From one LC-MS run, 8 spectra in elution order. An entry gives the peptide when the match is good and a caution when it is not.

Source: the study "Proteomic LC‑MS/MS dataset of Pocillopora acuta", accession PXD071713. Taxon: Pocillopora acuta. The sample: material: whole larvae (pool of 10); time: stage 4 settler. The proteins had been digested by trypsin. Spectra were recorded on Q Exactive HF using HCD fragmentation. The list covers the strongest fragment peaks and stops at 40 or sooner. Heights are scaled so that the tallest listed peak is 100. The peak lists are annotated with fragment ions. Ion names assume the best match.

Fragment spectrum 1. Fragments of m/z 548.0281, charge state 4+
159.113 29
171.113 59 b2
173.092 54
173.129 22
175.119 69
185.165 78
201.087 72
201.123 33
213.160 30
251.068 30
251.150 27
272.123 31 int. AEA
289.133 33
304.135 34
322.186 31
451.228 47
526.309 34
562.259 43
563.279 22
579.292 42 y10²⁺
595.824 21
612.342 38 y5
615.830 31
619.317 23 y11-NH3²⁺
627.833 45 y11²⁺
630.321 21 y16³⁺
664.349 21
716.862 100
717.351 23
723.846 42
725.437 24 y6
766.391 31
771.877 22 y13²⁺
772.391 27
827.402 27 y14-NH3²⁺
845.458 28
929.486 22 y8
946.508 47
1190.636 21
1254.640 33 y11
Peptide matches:
* VAEAFQC[+57.0215]KPVEGM[+15.9949]LSHQLK as its M+1 isotope [0.90]
Calculated mass: 2187.0816 Da
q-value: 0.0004
Observed mass: 2188.083 Da (M+1 peak)
Residues whose order the peaks leave open: V1-A2, A4-Q6, C7-K8, V10-E11, G12-M13, S15-K19

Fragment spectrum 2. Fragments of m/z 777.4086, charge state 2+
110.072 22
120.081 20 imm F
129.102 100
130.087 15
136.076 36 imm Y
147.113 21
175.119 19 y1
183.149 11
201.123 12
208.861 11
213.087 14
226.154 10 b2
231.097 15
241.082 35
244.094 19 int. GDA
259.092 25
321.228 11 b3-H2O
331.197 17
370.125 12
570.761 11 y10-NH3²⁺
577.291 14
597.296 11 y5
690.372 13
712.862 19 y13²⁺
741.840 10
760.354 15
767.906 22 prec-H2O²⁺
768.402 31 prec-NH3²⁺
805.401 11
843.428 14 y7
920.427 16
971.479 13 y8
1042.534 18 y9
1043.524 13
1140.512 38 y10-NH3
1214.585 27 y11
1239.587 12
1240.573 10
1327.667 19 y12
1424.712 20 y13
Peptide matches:
* KPLGDAQFVSATYR as its M+1 isotope [0.99]
Calculated mass: 1551.8045 Da
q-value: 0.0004
Observed mass: 1552.803 Da (M+1 peak)
Residues whose order the peaks leave open: G4-D5, F8-V9, S10-Y13

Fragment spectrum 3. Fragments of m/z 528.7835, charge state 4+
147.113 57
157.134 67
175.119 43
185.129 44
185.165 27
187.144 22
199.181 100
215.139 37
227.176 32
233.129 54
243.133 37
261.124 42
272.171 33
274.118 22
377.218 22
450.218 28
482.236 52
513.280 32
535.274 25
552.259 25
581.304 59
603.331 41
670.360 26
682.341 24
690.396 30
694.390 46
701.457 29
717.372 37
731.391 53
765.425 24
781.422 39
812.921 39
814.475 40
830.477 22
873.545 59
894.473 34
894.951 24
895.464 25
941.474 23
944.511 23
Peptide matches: unknown
Observed mass: 2111.105 Da

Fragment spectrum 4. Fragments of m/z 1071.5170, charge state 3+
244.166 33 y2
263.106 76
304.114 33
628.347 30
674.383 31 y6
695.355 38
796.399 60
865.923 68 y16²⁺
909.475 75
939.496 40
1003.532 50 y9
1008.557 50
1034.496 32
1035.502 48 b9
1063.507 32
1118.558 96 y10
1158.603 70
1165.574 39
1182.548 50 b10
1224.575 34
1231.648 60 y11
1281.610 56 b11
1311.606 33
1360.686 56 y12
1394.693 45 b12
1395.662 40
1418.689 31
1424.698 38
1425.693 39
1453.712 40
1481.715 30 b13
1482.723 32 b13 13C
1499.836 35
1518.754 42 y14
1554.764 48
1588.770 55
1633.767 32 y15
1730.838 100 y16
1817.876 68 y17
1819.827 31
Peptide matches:
* GYKIDDLETM[+15.9949]VISPDGTELDSEIIETSPK as its M+1 isotope [0.90]
Calculated mass: 3210.5377 Da
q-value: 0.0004
Observed mass: 3211.529 Da (M+1 peak)
Residues whose order the peaks leave open: G1-T9, G16-T17, S21-I23, I24-S27, P28-K29

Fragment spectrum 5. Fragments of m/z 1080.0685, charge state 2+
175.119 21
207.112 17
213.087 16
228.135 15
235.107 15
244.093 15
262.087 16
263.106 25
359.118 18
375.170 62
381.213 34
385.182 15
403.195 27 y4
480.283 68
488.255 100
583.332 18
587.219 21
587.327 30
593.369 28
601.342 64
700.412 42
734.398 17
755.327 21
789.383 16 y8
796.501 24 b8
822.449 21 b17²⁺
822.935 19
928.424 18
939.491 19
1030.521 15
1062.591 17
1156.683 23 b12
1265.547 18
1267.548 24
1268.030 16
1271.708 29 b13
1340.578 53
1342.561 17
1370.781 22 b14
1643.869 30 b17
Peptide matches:
* IKVGSPTIGGFVDVTGDLQGAQ [0.90]
Calculated mass: 2158.1270 Da
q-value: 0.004
Observed mass: 2158.122 Da
Peptide ends: one end was not made by the enzyme
Residues whose order the peaks leave open: I1-I8, G9-V12, T15-D17, Q19-Q22

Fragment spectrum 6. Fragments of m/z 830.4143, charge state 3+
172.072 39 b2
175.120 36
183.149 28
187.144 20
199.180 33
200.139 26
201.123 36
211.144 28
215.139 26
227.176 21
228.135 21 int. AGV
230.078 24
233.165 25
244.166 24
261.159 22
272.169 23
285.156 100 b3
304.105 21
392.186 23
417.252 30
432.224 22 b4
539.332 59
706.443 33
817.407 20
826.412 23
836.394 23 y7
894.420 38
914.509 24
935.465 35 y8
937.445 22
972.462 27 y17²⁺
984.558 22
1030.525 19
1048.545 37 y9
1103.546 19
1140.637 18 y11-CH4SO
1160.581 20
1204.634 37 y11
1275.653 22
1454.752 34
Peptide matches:
* NGLFIYFEDNAGVIVNNKGEM[+15.9949]K as its M+1 isotope [0.90]
Calculated mass: 2487.2104 Da
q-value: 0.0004
Observed mass: 2488.221 Da (M+1 peak)
Residues whose order the peaks leave open: N1-G2, Y6-A11, G12-V13, N16-K22

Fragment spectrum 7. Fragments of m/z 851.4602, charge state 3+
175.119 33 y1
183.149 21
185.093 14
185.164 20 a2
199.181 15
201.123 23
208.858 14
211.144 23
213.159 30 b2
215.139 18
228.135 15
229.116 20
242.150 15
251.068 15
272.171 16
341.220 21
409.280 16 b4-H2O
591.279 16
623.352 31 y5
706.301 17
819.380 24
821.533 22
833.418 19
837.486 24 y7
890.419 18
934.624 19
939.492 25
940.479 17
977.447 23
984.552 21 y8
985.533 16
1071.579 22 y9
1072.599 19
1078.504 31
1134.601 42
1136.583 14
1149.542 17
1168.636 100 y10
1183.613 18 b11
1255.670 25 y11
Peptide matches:
* VLITIGDQDIDLSPSFTIFLSTR as its M+1 isotope [0.90]
Calculated mass: 2550.3581 Da
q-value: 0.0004
Observed mass: 2551.359 Da (M+1 peak)
Residues whose order the peaks leave open: V1-L2, I3-D11, T17-I18, F19-T22

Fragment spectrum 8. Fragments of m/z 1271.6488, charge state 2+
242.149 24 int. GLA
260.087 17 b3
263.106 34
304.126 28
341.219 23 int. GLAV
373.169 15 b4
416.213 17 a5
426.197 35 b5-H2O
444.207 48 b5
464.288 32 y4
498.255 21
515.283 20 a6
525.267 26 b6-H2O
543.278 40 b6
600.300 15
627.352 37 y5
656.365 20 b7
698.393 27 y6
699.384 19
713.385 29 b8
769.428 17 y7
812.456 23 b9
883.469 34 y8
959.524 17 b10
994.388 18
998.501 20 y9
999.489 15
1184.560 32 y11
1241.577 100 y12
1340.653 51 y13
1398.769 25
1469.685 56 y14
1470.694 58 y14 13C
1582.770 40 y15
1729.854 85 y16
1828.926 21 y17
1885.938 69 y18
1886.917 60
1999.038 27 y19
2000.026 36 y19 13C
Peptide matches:
* SDGLAVLGVFIEVGGEDNAAYGFLK as its M+1 isotope [0.99]
Calculated mass: 2540.2799 Da
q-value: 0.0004
Observed mass: 2541.283 Da (M+1 peak)
Residues whose order the peaks leave open: S1-G3, G15-E16, G22-K25